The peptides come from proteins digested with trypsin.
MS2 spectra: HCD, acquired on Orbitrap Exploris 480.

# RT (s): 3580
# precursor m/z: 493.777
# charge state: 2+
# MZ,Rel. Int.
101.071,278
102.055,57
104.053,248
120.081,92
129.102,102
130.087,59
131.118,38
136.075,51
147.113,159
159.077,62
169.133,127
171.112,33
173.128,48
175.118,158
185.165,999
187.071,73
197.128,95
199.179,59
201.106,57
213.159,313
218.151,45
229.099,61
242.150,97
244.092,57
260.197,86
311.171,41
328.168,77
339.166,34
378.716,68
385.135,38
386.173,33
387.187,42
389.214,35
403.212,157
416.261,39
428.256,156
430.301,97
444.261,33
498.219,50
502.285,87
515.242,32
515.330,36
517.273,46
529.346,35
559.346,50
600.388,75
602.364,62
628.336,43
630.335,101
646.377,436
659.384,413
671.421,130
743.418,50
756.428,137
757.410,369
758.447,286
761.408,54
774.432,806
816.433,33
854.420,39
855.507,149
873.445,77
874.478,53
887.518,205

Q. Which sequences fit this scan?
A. MPVGSGALVR
Reliability: almost certain, 99%

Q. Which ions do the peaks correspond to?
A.
mz,ion
104.053,imm. M
175.118,y1
201.106,a2
229.099,b2
242.150,internal GAL
328.168,b3
428.256,y9^2+
515.330,y5
602.364,y6
659.384,y7
758.447,y8
855.507,y9
Probably co-isolated: VLQSEGLIK (2+, m/z 493.80): y1 147.113, b2 213.159, y2 260.197, y4 430.301, y5 559.346, y6 646.377, y7 774.432, y8 887.518